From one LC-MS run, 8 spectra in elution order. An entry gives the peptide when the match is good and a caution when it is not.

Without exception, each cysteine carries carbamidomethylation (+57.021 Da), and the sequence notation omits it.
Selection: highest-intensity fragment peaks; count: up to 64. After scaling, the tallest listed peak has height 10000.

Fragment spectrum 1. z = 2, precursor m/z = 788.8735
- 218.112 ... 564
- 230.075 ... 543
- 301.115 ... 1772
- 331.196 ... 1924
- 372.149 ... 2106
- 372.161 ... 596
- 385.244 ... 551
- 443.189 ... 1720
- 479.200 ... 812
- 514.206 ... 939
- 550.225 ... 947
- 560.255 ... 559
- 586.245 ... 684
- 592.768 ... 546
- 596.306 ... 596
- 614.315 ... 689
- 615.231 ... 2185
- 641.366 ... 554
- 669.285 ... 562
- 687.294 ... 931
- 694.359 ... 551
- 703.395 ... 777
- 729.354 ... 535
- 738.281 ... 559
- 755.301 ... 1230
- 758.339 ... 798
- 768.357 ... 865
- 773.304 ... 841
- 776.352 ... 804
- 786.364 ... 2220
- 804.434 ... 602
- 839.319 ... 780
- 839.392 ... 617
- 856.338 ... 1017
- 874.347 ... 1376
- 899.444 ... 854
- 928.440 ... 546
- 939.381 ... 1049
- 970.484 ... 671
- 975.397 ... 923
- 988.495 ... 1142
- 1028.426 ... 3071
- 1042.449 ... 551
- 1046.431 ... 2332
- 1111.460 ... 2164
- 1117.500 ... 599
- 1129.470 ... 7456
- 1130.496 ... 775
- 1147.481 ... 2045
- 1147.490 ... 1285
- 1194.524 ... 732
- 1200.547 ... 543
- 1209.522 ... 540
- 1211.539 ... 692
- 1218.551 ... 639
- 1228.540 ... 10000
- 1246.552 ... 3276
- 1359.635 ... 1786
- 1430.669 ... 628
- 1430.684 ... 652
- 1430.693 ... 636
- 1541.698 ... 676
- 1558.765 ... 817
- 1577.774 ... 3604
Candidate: ANDAAGDGTTTATVLAQ (prob. 0.99)
Marked peaks:
1228.540  b14-H2O
1129.470  b13-H2O
1246.552  b14
1028.426  b12-H2O
1046.431  b12
615.231  b7
372.149  b4
331.196  y3
1359.635  b15
301.115  b3
443.189  b5
874.347  b10
1147.490  b13
755.301  b9-H2O
856.338  b10-H2O
975.397  b11
773.304  b9
703.395  y7
1218.551  a14
1430.669  b16
804.434  y8
218.112  y2
385.244  internal-ATVL
230.075  internal-ND

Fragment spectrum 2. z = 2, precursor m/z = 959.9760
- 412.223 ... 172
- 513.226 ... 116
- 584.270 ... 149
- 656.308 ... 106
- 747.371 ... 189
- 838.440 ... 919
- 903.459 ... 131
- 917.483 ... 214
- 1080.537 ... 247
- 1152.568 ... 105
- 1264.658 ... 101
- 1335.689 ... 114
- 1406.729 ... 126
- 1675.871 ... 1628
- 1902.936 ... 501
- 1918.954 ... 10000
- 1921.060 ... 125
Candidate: NEPTAAALAYGLDKGTGNR (prob. 0.90)
Marked peaks:
1918.954  prec
1675.871  y17
838.440  y17++
1080.537  y10
917.483  y9
747.371  y7
584.270  b6
1406.729  y14
513.226  b5
1335.689  y13
1264.658  y12

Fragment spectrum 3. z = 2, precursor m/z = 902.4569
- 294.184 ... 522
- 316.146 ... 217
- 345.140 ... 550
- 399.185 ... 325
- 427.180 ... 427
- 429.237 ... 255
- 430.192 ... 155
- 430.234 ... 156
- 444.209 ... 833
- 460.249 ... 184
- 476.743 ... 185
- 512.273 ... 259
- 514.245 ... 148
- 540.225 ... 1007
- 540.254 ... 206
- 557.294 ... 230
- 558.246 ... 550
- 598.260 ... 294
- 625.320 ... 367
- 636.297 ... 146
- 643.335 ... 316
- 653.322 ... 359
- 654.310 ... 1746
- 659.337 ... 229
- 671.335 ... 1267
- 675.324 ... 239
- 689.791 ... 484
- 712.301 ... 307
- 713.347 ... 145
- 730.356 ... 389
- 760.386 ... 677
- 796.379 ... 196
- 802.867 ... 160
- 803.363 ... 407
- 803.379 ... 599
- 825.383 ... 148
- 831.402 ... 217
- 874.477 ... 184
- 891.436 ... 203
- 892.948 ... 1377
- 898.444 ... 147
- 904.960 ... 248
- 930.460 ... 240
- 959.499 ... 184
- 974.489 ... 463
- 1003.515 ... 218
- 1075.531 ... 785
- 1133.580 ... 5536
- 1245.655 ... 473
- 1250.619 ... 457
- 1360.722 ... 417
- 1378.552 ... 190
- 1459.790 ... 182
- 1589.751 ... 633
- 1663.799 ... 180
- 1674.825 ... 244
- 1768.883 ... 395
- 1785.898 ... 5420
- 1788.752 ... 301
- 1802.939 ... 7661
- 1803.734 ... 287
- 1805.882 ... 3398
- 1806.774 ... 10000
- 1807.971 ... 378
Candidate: QTDVNLPYITADATGPK (prob. 0.90)
Marked peaks:
1133.580  y11
654.310  b6-NH3
671.335  b6
444.209  b4
760.386  y8
345.140  b3
558.246  b5
427.180  b4-NH3
1360.722  y13
653.322  b6-H2O
659.337  y7
1459.790  y14
430.192  internal-TDVN

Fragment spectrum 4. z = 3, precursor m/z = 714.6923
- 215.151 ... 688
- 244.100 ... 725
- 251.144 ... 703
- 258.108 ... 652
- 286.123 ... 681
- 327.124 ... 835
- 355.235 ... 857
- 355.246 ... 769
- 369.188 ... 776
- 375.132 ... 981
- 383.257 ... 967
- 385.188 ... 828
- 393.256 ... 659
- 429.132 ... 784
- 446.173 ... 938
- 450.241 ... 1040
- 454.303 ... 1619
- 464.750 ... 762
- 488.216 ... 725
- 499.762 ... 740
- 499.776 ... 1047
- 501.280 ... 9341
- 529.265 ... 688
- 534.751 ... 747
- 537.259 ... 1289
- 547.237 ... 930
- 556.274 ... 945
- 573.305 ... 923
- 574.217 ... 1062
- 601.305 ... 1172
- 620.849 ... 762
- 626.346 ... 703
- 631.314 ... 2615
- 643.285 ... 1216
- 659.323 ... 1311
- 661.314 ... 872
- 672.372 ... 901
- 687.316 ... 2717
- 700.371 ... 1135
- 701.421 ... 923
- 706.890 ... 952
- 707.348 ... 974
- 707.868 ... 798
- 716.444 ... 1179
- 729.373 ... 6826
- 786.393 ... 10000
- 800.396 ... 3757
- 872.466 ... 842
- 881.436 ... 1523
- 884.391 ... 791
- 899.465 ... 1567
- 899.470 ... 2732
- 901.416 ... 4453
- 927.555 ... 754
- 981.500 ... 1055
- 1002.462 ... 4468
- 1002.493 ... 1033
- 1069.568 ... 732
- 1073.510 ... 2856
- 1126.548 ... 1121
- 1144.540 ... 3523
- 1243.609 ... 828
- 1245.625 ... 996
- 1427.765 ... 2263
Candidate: AQMDGAILVVAATDGPMPQTR (prob. 0.99)
Marked peaks:
786.393  y7
501.280  y4
729.373  y6
1002.462  y9
901.416  y8
800.396  b8
1144.540  y11
1073.510  y10
687.316  b7
899.465  b9
659.323  a7
537.259  y10++
1126.548  y11-H2O
981.500  b10-NH3
375.132  internal-QMD
446.173  b4
355.235  internal-GAIL
385.188  y7-NH3++
1243.609  y12
884.391  y8-NH3
1069.568  b11
251.144  y4++
286.123  internal-GPM

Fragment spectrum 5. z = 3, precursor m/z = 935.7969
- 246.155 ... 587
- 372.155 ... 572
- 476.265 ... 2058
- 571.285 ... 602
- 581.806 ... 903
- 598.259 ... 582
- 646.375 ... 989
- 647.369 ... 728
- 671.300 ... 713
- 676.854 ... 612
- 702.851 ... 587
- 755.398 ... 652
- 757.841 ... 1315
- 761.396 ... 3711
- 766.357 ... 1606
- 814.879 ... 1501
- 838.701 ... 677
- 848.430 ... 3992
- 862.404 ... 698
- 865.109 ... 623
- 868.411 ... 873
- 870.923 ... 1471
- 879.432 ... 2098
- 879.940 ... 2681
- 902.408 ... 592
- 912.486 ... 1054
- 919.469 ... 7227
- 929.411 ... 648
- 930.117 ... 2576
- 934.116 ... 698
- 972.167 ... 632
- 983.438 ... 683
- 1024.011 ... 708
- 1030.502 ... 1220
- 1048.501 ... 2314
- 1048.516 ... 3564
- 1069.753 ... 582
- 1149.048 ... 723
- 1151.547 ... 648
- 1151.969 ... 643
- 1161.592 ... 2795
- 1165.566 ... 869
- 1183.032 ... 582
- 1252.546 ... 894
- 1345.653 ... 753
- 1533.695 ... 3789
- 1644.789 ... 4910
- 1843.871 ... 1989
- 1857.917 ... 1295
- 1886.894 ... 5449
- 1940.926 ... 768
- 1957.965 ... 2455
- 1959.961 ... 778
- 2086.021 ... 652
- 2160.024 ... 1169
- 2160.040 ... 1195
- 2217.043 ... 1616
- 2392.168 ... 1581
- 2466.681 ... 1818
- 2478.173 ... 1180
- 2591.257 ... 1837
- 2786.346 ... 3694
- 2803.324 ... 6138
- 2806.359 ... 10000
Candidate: KIENQEGLNNFDEILEASDGIMVAR (prob. 0.90)
Marked peaks:
919.469  y9
1886.894  b16
1644.789  b14
848.430  y8
761.396  y7
1048.516  y10
1161.592  y11
879.940  b15++ isotope
930.117  prec-NH3+++
1957.965  b17
879.432  b15++
476.265  y4
2217.043  b20
766.357  b13++
870.923  b15-NH3++
757.841  b13-NH3++
1030.502  y10-H2O
2160.024  b19
912.486  b8
646.375  y6
1165.566  b21++
1940.926  b17-NH3
1024.011  y19-NH3++
246.155  y2
372.155  internal-ENQ

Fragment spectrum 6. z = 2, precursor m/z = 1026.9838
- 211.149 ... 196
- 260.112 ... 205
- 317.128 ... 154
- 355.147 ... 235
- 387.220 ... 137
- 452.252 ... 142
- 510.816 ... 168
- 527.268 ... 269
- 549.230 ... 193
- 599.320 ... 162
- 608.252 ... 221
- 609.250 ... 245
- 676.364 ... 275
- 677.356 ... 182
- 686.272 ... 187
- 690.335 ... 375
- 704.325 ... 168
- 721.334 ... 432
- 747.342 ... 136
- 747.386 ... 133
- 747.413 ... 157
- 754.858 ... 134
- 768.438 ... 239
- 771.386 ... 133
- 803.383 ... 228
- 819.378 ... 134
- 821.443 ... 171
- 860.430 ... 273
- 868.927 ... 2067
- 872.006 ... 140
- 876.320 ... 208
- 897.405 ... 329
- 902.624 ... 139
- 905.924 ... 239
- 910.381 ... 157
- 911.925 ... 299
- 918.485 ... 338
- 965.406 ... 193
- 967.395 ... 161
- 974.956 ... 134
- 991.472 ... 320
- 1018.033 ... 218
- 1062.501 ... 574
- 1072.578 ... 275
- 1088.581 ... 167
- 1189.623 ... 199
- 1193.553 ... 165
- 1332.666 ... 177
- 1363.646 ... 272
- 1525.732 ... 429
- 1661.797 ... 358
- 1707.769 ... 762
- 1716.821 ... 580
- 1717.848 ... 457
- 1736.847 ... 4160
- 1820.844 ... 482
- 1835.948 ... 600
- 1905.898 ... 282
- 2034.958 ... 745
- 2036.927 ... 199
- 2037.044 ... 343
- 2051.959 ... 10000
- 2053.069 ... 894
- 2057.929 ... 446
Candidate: GCVPIYGLMEDAATAEISR (prob. 0.99)
Marked peaks:
1736.847  y16
868.927  y16++
1835.948  y17
1062.501  y10
690.335  b6
991.472  b9
676.364  y6
860.430  b8
1363.646  y13
527.268  b5
1193.553  y11
747.413  y7
317.128  b3
747.342  b7
754.858  y14-H2O++

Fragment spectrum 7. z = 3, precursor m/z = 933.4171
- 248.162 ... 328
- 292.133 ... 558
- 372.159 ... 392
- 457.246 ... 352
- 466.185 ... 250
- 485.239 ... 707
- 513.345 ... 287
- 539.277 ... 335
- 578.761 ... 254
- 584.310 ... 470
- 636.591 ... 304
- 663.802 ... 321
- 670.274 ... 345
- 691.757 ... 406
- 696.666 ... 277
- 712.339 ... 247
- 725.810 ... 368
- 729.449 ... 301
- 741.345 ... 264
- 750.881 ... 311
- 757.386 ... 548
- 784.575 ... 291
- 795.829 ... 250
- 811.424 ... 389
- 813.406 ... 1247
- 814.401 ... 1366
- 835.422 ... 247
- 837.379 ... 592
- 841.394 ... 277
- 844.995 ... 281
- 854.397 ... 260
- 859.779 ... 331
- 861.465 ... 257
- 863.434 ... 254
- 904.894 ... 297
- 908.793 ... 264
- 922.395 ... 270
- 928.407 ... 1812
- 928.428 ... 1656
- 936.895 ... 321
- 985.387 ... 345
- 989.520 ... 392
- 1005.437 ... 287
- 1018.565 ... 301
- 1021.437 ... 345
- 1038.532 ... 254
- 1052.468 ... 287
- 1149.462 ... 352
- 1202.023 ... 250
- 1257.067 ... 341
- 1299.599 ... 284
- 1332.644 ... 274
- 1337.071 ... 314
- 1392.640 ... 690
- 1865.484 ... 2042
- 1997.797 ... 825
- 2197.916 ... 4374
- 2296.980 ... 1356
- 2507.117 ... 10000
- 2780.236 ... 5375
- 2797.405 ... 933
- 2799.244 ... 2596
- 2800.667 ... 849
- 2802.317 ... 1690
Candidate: QYPIVSIEDGLDESDWDGFAYQTK + a sodium ion in place of a proton (+21.982 Da) (site open) (prob. 0.40) or none of these (prob. 0.60)
Marked peaks:
2507.117  y22
2197.916  y19
814.401  y7
2296.980  y20
1997.797  y17
485.239  b4-NH3
292.133  b2
757.386  y6
584.310  b5-NH3
372.159  b3-NH3
725.810  y12-H2O++
670.274  y11++
539.277  y4
248.162  y2

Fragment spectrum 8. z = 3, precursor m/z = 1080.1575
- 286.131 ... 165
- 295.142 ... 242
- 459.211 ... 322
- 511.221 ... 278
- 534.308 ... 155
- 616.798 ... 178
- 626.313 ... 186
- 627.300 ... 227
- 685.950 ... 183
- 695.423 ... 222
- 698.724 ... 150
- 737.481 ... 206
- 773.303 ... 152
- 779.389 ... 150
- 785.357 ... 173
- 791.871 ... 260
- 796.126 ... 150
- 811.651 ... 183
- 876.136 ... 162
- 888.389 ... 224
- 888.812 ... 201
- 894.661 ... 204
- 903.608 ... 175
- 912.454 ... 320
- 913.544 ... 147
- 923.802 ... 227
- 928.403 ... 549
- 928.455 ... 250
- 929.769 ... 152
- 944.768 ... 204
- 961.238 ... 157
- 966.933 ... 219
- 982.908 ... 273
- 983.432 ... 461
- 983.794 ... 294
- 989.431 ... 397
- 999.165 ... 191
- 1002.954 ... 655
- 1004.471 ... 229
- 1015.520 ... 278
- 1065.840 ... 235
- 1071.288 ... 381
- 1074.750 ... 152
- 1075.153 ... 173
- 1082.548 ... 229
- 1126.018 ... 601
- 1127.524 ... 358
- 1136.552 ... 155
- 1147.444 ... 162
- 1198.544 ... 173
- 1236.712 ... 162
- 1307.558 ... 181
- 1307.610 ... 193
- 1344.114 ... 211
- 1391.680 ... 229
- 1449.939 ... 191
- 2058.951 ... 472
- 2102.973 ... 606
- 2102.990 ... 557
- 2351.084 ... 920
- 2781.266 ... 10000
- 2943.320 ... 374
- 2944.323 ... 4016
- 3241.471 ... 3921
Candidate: FFYPADFTFVCPTELGDVADHYEELQK (prob. 0.40) or none of these (prob. 0.60)
Marked peaks:
2781.266  y24
2944.323  y25
2351.084  y20
2102.973  y18
989.431  b8
511.221  internal-DFTF
928.455  y7-H2O
295.142  b2
888.389  b7

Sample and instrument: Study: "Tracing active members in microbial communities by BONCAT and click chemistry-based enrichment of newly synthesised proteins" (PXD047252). Species listed for the study: Saccharomyces cerevisiae and Escherichia coli str. K-12 substr. W3110. The study develops a workflow to enrich newly synthesised proteins labelled by BONCAT (azidohomoalanine) using click chemistry and streptavidin affinity capture for metaproteomics. It was tested on a mixture of AHA-labelled E. coli shifted from glucose to lactose and unlabelled yeast. It was then applied to a laboratory biogas reactor community shifted from glucose to ethanol. Experimental condition: extract: newly synthesised protein eluate (amino acid-blocked streptavidin beads). Proteins were subjected to digestion with trypsin. MS/MS acquired on Bruker Daltonics timsTOF series.